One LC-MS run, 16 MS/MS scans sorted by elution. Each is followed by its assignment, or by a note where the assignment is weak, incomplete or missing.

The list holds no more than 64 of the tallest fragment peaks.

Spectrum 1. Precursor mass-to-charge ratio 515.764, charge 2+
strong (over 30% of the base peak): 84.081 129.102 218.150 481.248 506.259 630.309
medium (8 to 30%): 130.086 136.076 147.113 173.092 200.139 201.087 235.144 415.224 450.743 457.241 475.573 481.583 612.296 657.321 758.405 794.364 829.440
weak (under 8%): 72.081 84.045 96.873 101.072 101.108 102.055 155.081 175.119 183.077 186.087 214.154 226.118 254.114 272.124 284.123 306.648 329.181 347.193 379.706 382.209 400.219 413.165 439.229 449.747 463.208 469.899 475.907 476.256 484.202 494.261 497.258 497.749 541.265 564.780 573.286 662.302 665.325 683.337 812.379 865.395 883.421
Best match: EAAKGPEEAK at M+1, probability 99%
Molecular formula: C43H72N12O17; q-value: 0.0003; Measured neutral mass: 1029.513 Da (M+1 peak)
Fragment assignments:
  84.045 E-H2O immonium
  84.081 K-NH3 immonium
  101.108 K immonium
  102.055 a1+
  129.102 y1-H2O+
  130.086 y1-NH3+
  147.113 y1+
  155.081 int GP
  173.092 a2+
  183.077 b2-H2O+
  200.139 y2-H2O+
  201.087 b2+
  218.150 y2+
  254.114 b3-H2O+
  272.124 b3+
  284.123 int GPE
  329.181 y3-H2O+
  347.193 y3+
  379.706 y7++
  382.209 b4-H2O+
  400.219 b4+
  413.165 int GPEE
  415.224 y8++
  439.229 b5-H2O+
  450.743 y9++
  457.241 b5+
  506.259 precursor-H2O++
  573.286 y5+
  612.296 y6-H2O+
  630.309 y6+
  665.325 b7-H2O+
  683.337 b7+
  758.405 y7+
  794.364 b8-H2O+
  812.379 b8+
  829.440 y8+
  883.421 b9+

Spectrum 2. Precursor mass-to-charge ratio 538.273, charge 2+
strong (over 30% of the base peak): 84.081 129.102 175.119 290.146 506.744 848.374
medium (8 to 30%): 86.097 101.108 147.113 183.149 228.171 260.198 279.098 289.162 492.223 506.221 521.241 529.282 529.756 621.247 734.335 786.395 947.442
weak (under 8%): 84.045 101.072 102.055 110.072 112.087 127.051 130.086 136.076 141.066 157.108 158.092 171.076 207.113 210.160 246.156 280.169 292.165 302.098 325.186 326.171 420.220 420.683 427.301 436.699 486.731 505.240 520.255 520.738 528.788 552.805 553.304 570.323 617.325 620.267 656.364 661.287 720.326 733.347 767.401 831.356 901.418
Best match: KVNIDTDN[Deamidated]R, probability 99%
Molecular formula: C43H74N14O18; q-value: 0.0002; Measured neutral mass: 1074.531 Da
Fragment assignments:
  84.081 K-NH3 immonium
  86.097 L/I immonium
  101.108 a1+
  112.087 R-NH3 immonium
  157.108 y1-H2O+
  158.092 y1-NH3+
  175.119 y1+
  210.160 b2-H2O+
  228.171 b2+
  290.146 y2+
  325.186 b3-NH3+
  506.221 y4+
  529.756 precursor-NH3++
  570.323 b5+
  621.247 y5+
  734.335 y6+
  786.395 b7+
  848.374 y7+
  901.418 b8+
  947.442 y8+

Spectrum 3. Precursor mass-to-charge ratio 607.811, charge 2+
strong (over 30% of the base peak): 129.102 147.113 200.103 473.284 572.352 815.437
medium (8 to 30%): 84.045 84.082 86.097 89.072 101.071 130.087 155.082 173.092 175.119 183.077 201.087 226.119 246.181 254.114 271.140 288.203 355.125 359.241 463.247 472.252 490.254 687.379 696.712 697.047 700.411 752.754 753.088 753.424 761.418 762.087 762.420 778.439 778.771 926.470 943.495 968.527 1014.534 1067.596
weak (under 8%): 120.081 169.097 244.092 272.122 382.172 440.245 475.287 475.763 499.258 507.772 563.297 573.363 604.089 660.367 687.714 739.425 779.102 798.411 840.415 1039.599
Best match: EAAQN[Deamidated]QVNALR, probability 98%
Molecular formula: C49H83N17O19; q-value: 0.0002; Measured neutral mass: 1213.607 Da
Fragment assignments:
  84.045 E-H2O immonium
  86.097 L/I immonium
  101.071 Q immonium
  173.092 a2+
  175.119 y1+
  183.077 b2-H2O+
  200.103 int AQ
  201.087 b2+
  244.092 int QN[Deamidated]
  254.114 b3-H2O+
  271.140 int AAQ
  272.122 b3+
  288.203 y2+
  359.241 y3+
  382.172 b4-H2O+
  472.252 y8++
  473.284 y4+
  499.258 y9-NH3++
  507.772 y9++
  572.352 y5+
  700.411 y6+
  798.411 y7-NH3+
  815.437 y7+
  926.470 y8-NH3+
  943.495 y8+
  1014.534 y9+

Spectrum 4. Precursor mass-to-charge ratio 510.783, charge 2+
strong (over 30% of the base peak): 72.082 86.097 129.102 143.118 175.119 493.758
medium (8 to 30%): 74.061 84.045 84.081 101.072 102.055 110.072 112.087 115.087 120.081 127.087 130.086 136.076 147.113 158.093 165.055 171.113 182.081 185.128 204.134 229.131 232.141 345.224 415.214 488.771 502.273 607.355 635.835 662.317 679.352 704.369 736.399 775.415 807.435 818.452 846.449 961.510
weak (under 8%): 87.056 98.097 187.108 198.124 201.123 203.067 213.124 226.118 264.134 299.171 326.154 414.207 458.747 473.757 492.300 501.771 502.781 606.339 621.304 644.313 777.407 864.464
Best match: [Carbamidomethyl]-RAEFTLAR, probability 60%
Measured neutral mass: 1019.551 Da
Fragment assignments:
  74.061 T immonium
  84.045 E-H2O immonium
  86.097 L/I immonium
  102.055 E immonium
  112.087 R-NH3 immonium
  120.081 F immonium
  158.093 y1-NH3+
  175.119 y1+
  229.131 y2-NH3+
  414.207 b3+
  415.214 b7-NH3++
  501.771 precursor-H2O++
  502.273 precursor-NH3++
  607.355 y5+
  644.313 b5-H2O+
  662.317 b5+
  736.399 y6+
  775.415 b6+
  807.435 y7+
  818.452 a7+
  846.449 b7+

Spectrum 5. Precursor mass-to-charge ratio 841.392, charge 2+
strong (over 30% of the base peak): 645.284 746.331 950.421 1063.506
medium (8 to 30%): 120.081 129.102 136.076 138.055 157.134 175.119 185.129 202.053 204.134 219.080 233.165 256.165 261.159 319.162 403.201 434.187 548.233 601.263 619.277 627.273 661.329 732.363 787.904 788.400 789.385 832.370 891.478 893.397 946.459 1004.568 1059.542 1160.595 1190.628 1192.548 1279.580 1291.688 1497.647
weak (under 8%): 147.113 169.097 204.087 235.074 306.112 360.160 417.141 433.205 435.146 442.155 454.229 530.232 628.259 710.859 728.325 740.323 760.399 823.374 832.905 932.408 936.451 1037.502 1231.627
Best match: AIAM[Oxidation]SELGFTPNN[Deamidated]DGK, probability 75% or AIAM[Oxidation]SELGFTPN[Deamidated]NDGK, probability 25%
Measured neutral mass: 1680.769 Da
Fragment assignments under the best match:
  120.081 F immonium
  129.102 y1-H2O+
  147.113 y1+
  157.134 a2+
  185.129 b2+
  204.134 y2+
  219.080 int AM[Oxidation]
  235.074 int M[Oxidation]S
  256.165 b3+
  306.112 int AM[Oxidation]S
  319.162 y3+
  403.201 b4+
  434.187 y4+
  442.155 int PNN[Deamidated]D
  548.233 y5+
  601.263 b6-H2O+
  619.277 b6+
  627.273 y6-H2O+
  628.259 y6-NH3+
  645.284 y6+
  728.325 y7-H2O+
  732.363 b7+
  740.323 y14-H2O++
  746.331 y7+
  789.385 b8+
  893.397 y8+
  932.408 y9-H2O+
  936.451 b9+
  950.421 y9+
  1037.502 b10+
  1063.506 y10+
  1192.548 y11+
  1279.580 y12+
  1497.647 y14+

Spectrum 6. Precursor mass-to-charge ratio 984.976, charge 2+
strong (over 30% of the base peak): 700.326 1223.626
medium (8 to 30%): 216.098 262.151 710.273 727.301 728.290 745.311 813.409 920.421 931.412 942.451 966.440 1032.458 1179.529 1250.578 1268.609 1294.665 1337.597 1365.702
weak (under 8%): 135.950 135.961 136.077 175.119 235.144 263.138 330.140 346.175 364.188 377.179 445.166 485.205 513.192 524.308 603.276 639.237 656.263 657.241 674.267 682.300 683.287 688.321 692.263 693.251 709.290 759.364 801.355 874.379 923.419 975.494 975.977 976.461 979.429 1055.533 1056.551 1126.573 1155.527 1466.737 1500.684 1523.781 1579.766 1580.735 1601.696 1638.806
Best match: SQNN[Deamidated]GTAAPALELPPEDSR at M+1, probability 90%
Molecular formula: C81H130N24O33; Measured neutral mass: 1967.937 Da (M+1 peak)
Fragment assignments:
  175.119 y1+
  216.098 b2+
  262.151 y2+
  330.140 b3+
  377.179 y3+
  445.166 b4+
  524.308 int PALEL
  603.276 y5+
  656.263 b7-H2O+
  657.241 b7-NH3+
  674.267 b7+
  700.326 y6+
  727.301 b8-H2O+
  728.290 b8-NH3+
  745.311 b8+
  813.409 y7+
  942.451 y8+
  1055.533 y9+
  1126.573 y10+
  1155.527 b12+
  1223.626 y11+
  1268.609 b13+
  1294.665 y12+
  1365.702 y13+
  1466.737 y14+
  1523.781 y15+
  1638.806 y16+

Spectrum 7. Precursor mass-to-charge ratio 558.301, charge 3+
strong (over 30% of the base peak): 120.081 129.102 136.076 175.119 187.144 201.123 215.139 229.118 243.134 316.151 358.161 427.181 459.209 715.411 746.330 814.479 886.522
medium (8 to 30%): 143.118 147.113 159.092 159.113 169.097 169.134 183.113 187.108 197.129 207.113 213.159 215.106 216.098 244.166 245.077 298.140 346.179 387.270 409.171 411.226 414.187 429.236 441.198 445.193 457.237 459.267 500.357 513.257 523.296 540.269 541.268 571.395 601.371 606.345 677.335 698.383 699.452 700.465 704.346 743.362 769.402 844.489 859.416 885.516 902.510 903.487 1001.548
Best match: TK[Carbamidomethyl]DTENLVNAELLR, probability 15% or [Carbamidomethyl]-TKDTENLVNAELLR, probability 10%
Measured neutral mass: 1671.881 Da
Fragment assignments under the best match:
  175.119 y1+
  601.371 y5+
  698.383 y6-NH3+
  715.411 y6+
  746.330 b6+
  814.479 y7+
  859.416 b7+

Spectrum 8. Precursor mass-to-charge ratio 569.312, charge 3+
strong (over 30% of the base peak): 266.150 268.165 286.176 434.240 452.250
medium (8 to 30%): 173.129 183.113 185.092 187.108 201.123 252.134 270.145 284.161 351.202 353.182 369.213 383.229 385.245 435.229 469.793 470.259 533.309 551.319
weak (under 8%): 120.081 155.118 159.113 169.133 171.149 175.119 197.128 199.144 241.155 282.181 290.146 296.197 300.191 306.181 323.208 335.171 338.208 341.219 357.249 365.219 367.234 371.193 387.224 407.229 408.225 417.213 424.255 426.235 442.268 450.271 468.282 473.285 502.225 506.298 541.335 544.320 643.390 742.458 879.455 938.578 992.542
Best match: no reliable match
Measured neutral mass: 1704.914 Da

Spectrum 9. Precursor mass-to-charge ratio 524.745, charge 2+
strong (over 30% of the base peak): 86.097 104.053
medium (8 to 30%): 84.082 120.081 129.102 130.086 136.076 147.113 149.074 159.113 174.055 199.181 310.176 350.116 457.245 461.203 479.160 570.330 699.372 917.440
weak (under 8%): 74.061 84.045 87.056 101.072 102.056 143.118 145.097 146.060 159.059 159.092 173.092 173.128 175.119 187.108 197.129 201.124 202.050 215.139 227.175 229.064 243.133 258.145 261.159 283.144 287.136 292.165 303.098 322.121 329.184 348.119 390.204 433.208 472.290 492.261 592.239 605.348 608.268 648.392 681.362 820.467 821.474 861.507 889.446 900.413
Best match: MW[Dioxidation]EIFYK, probability 90%
Molecular formula: C51H69N9O13S; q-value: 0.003; Measured neutral mass: 1047.475 Da
Fragment assignments:
  84.045 E-H2O immonium
  84.082 K-NH3 immonium
  86.097 L/I immonium
  102.056 E immonium
  104.053 M immonium
  120.081 F immonium
  129.102 y1-H2O+
  130.086 y1-NH3+
  136.076 Y immonium
  147.113 y1+
  159.092 W immonium
  215.139 int EI-CO
  243.133 int EI
  261.159 int IF
  292.165 y2-H2O+
  310.176 y2+
  322.121 a2+
  348.119 int W[Dioxidation]E
  350.116 b2+
  390.204 int EIF
  457.245 y3+
  461.203 int W[Dioxidation]EI
  479.160 b3+
  570.330 y4+
  592.239 b4+
  608.268 int W[Dioxidation]EIF
  681.362 y5-H2O+
  699.372 y5+
  900.413 y6-NH3+
  917.440 y6+

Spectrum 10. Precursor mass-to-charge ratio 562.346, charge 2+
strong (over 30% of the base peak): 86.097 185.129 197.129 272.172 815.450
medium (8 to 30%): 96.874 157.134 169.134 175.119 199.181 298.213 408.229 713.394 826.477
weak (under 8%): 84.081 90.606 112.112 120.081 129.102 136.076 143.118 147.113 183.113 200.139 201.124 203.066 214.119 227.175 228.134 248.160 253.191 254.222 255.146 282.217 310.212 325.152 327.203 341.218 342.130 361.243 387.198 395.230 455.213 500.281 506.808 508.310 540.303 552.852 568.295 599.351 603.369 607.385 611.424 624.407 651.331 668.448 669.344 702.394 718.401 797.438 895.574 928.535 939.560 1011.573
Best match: ALLLNVIDPR, probability 99%
Molecular formula: C51H90N14O14; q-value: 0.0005; Measured neutral mass: 1122.677 Da
Fragment assignments:
  86.097 L/I immonium
  157.134 a2+
  175.119 y1+
  185.129 b2+
  199.181 int LL-CO
  200.139 int LN-CO
  214.119 int NV
  227.175 int LL
  228.134 int LN
  255.146 y2-NH3+
  272.172 y2+
  298.213 b3+
  327.203 int LNV
  341.218 int LLN
  387.198 y3+
  500.281 y4+
  508.310 b5-NH3+
  599.351 y5+
  607.385 b6-NH3+
  624.407 b6+
  713.394 y6+
  826.477 y7+
  939.560 y8+

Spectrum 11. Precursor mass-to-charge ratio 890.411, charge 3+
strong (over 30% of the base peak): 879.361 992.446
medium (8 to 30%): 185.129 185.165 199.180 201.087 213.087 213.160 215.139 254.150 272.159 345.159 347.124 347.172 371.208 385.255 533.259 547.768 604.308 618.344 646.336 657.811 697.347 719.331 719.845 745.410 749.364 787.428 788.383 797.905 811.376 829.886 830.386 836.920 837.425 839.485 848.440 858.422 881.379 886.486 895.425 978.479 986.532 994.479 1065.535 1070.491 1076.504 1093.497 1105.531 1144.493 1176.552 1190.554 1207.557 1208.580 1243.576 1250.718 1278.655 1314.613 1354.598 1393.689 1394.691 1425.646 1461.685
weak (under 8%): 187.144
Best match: YGPAELNDHFVAFNTIC[Carbamidomethyl]DATQER at M+1, probability 90%
Molecular formula: C116H170N32O39S; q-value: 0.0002; Measured neutral mass: 2668.211 Da (M+1 peak)
Fragment assignments:
  187.144 int TI-CO
  201.087 int AE
  215.139 int TI
  533.259 y4+
  604.308 y5+
  657.811 b12++
  719.331 y6+
  829.886 b15-H2O++
  830.386 b15-NH3++
  879.361 y7+
  895.425 b16++
  992.446 y8+
  1093.497 y9+
  1144.493 b10+
  1207.557 y10+
  1243.576 b11+
  1314.613 b12+
  1354.598 y11+
  1425.646 y12+
  1461.685 b13+

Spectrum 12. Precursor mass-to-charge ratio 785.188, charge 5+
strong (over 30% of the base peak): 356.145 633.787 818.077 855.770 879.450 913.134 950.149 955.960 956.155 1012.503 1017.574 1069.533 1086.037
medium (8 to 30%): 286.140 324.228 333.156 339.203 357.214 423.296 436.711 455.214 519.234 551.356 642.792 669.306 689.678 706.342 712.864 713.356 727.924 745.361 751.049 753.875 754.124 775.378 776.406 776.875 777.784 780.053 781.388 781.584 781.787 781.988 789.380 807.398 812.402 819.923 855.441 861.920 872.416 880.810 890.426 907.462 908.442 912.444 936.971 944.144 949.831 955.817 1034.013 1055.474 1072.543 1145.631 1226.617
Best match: VN[Deamidated]GLSSFTTM[Oxidation]QTALNSLAGHYASYANRPLPEALHDR at M+2, probability 90%
Molecular formula: C170H263N49O56S; Measured neutral mass: 3920.904 Da (M+2 peak)
Fragment assignments:
  286.140 int N[Deamidated]GL
  455.214 b5-NH3+
  689.678 y18+++
  706.342 b7+
  713.356 y19+++
  751.049 y20+++
  776.406 y13++
  781.388 precursor-NH3^5
  781.584 precursor-NH3^5 isotope
  781.787 precursor-NH3^5 2nd isotope
  781.988 precursor-NH3^5 3rd isotope
  789.380 b8-H2O+
  818.077 y22+++
  819.923 y14++
  855.441 y15++
  855.770 y23+++
  879.450 y24+++
  890.426 b9-H2O+
  908.442 b9+
  913.134 y25+++
  936.971 y16++
  955.817 y26+++
  956.155 y26+++ isotope
  1034.013 y18++
  1055.474 b10+
  1069.533 y19++
  1226.617 y22++

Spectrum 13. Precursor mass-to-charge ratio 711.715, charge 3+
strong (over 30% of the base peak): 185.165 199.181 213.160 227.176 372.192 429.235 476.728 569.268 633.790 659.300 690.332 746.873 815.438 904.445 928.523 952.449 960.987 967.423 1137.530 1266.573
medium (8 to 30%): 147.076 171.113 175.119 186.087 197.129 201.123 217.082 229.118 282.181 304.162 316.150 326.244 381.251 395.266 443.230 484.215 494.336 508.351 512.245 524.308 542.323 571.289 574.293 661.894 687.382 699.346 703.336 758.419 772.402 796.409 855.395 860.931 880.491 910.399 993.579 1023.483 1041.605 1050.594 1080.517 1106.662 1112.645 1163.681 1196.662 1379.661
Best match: VLISEVLIEGIGGH[Carbamidomethyl]PEEER, probability 75%
Measured neutral mass: 2132.123 Da
Fragment assignments:
  171.113 int GI
  175.119 y1+
  185.165 a2+
  199.181 int LI-CO
  201.123 int IS
  213.160 b2+
  217.082 int SE
  227.176 int LI
  229.118 int EV
  304.162 y2+
  316.150 int SEV
  326.244 b3+
  395.266 b4-H2O+
  429.235 int ISEV
  484.215 y8++
  524.308 b5-H2O+
  542.323 b5+
  569.268 y10++
  633.790 y11++
  659.300 y5+
  690.332 y12++
  746.873 y13++
  796.409 y14++
  860.931 y15++
  904.445 y16++
  910.399 y7+
  960.987 y17++
  967.423 y8+
  1080.517 y9+
  1137.530 y10+
  1266.573 y11+
  1379.661 y12+

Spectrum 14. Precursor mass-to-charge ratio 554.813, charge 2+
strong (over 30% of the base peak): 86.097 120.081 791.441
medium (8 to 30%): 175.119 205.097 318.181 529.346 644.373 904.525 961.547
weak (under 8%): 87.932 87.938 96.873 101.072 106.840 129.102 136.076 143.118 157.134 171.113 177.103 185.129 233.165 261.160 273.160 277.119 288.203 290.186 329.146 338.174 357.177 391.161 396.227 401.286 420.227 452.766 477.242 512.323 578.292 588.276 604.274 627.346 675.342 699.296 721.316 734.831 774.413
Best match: FGIFDQLIR, probability 99%
Molecular formula: C53H81N13O13; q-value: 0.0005; Measured neutral mass: 1107.611 Da
Fragment assignments:
  86.097 L/I immonium
  101.072 Q immonium
  120.081 F immonium
  143.118 int GI-CO
  171.113 int GI
  175.119 y1+
  177.103 a2+
  205.097 b2+
  233.165 int IF-CO
  261.160 int IF
  288.203 y2+
  290.186 a3+
  318.181 b3+
  357.177 int DQL
  391.161 int FDQ
  396.227 y6++
  401.286 y3+
  452.766 y7++
  512.323 y4-NH3+
  529.346 y4+
  627.346 y5-NH3+
  644.373 y5+
  774.413 y6-NH3+
  791.441 y6+
  904.525 y7+
  961.547 y8+

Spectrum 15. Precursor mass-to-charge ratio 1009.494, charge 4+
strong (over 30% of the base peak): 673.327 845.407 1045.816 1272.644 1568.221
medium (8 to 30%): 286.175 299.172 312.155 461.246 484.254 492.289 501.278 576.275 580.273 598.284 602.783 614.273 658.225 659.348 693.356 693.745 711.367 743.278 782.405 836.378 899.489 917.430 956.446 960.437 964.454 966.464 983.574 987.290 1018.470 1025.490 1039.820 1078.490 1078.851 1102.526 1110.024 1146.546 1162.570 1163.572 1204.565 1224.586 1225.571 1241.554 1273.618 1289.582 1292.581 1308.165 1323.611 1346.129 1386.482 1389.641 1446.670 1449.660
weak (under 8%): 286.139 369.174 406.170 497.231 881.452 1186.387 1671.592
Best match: ESLGQTLAVPFLSLEDDGLHPDHISASPFDGEGTPTQR at M+1, probability 90%
Molecular formula: C176H269N47O62; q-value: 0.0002; Measured neutral mass: 4033.947 Da (M+1 peak)
Fragment assignments:
  286.139 int DGL
  286.175 int TLA
  299.172 int LGQ
  312.155 b3-H2O+
  369.174 b4-H2O+
  484.254 y4-NH3+
  497.231 b5-H2O+
  501.278 y4+
  598.284 b6-H2O+
  602.783 y11++
  659.348 y6+
  711.367 b7-H2O+
  782.405 b8-H2O+
  845.407 y8+
  899.489 b9+
  956.446 y18++
  960.437 y9+
  964.454 y27+++
  1045.816 y29+++
  1078.851 y30+++
  1102.526 y31+++
  1110.024 y21++
  1204.565 y11+
  1289.582 y24++
  1346.129 y25++
  1389.641 y26++
  1449.660 y14+
  1568.221 y29++

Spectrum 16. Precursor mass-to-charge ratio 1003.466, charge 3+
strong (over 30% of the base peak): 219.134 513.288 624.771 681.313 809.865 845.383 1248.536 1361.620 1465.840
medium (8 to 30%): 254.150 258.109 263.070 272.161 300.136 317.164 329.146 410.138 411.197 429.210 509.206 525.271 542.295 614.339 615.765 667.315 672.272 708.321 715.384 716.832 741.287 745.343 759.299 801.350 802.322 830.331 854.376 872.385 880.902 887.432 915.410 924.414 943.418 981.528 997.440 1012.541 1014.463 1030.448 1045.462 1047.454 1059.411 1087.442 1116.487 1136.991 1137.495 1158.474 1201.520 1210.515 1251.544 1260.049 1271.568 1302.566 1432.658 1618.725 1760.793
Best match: [Carbamidomethyl]-KMPVTTGDC[Carbamidomethyl]SNIAGEAASYFDM[Oxidation]VISAIS, probability 65% or K[Carbamidomethyl]MPVTTGDC[Carbamidomethyl]SNIAGEAASYFDM[Oxidation]VISAIS, probability 5%
Measured neutral mass: 3007.376 Da
Fragment assignments under the best match:
  219.134 y2+
  258.109 int AGE
  263.070 int DM[Oxidation]
  272.161 y3-H2O+
  300.136 b2-NH3+
  317.164 b2+
  329.146 int AGEA
  410.138 int FDM[Oxidation]
  509.206 int FDM[Oxidation]V
  513.288 b4+
  614.339 b5+
  615.765 b11-H2O++
  624.771 b11++
  681.313 b12++
  708.321 b13-NH3++
  715.384 b6+
  716.832 b13++
  745.343 b14++
  801.350 b15-NH3++
  809.865 b15++
  845.383 b16++
  872.385 b17-NH3++
  880.902 b17++
  887.432 b8+
  915.410 b18-H2O++
  924.414 b18++
  1047.454 b9+
  1116.487 b10-H2O+
  1136.991 b21++
  1137.495 b21++ isotope
  1201.520 b22-H2O++
  1210.515 b22++
  1248.536 b11+
  1251.544 b23-NH3++
  1260.049 b23++
  1361.620 b12+
  1432.658 b13+
  1618.725 b15+
  1760.793 b17+

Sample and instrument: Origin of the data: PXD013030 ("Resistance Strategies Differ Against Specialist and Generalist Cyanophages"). The sample: organism: Synechococcus; treatment: cyanophage infection. The protease here was trypsin. Fragmentation by HCD; spectra measured on Q Exactive.